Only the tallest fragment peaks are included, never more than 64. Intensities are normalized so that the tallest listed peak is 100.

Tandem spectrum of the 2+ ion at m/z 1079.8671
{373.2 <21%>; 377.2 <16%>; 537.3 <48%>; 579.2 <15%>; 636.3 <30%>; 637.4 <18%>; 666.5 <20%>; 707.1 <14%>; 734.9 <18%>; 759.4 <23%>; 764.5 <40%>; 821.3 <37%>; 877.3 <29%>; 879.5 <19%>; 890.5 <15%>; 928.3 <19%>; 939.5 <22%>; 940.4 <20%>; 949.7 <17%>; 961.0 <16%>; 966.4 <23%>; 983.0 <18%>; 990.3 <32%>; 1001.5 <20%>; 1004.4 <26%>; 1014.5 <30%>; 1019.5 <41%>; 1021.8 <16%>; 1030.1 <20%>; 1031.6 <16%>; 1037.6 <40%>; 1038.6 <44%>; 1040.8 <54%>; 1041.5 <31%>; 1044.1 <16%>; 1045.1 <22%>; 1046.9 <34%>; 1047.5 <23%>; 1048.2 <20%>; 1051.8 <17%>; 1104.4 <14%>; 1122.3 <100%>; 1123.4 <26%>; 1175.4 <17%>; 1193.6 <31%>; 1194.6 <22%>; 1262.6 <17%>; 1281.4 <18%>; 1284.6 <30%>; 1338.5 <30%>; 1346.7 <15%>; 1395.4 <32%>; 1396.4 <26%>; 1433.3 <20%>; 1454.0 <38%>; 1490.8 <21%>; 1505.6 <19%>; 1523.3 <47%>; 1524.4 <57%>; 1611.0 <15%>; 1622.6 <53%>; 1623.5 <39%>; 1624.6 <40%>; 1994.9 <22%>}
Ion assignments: y6 at 821.3 | y9 +DGE at 1122.3 | y10 +A at 1193.6 | y12 +DS at 1395.4 | y14 +GA at 1523.3 | y15 +V at 1622.6 | b4 at 537.3 | b5 +V at 636.3 | b7 +GA at 764.5 | b8 +D at 879.5 | b9 +S at 966.4 | b10 +A at 1037.6 | b13 +DGE at 1338.5 | y2-H2O at 373.2 | y9-H2O at 1104.4 | y10-H2O at 1175.4 | y14-H2O at 1505.6 | b10-H2O at 1019.5 | y9+i at 1123.4 | y10+i at 1194.6 | y12+i at 1396.4 | y15+i at 1623.5
Possible identities:
* DYEEVGADSADGEDEGEEY[Phospho] | 0.90
Modifications: phosphorylation on Y19 | Chemical formula: C84H116N19O46P | Calculated mass: 2157.7059 Da | Mass error: +6.3 ppm | Matched intensity: 43% | Bonds covered: 7 of 18 | Neutral mass: 2157.720 Da | Order not fixed by the main ion series: D1-E4, G6-A7, D11-E13, D14-Y19

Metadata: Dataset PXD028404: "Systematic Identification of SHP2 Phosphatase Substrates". The sample derives from Homo sapiens. The sample: strain: HEK293 SHP2 knockout; material: cells; genotype: SHP2 C459S/D425A substrate-trapping mutant; treatment: EGF; extract: SHP2 substrate-trap immunoprecipitation, PolyMAC phosphopeptide enrichment. Proteins were proteolysed with trypsin. Fragmentation by CID; spectra measured on LTQ Orbitrap Velos. Fragments were measured at unit resolution, so match them within 0.5 m/z.